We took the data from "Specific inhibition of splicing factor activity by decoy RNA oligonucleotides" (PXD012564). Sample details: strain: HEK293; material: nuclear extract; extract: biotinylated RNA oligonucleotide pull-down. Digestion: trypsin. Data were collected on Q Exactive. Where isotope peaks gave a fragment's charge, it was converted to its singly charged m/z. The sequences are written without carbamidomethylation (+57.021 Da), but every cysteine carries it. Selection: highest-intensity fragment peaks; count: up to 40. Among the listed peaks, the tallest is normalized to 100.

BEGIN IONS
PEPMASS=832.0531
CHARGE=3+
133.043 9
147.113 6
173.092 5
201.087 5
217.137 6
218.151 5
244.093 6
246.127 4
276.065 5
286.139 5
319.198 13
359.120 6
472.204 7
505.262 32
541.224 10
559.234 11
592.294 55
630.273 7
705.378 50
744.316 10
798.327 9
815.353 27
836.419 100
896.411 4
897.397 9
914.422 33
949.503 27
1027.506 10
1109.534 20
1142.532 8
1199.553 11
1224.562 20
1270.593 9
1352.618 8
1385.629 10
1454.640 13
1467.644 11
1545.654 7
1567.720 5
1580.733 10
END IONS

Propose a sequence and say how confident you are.
AEGSDVANAVLDGADCIMLSGETAK [0.99]

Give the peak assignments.
133.043 [imm C(cam)], 147.113 [y1], 173.092 [a2], 201.087 [b2], 218.151 [y2], 244.093 [int(DGA)], 276.065 [int(DC)], 286.139 [int(DVA)], 319.198 [y3], 359.120 [int(DGAD)], 505.262 [y5], 541.224 [b6-H2O], 559.234 [b6], 592.294 [y6], 630.273 [b7], 705.378 [y7], 744.316 [b8], 798.327 [b9-NH3], 815.353 [b9], 836.419 [y8], 896.411 [b10-H2O], 897.397 [b10-NH3], 914.422 [b10], 949.503 [y9], 1027.506 [b11], 1109.534 [y10], 1142.532 [b12], 1199.553 [b13], 1224.562 [y11], 1270.593 [b14], 1352.618 [y13], 1385.629 [b15], 1467.644 [y14], 1545.654 [b16], 1580.733 [y15]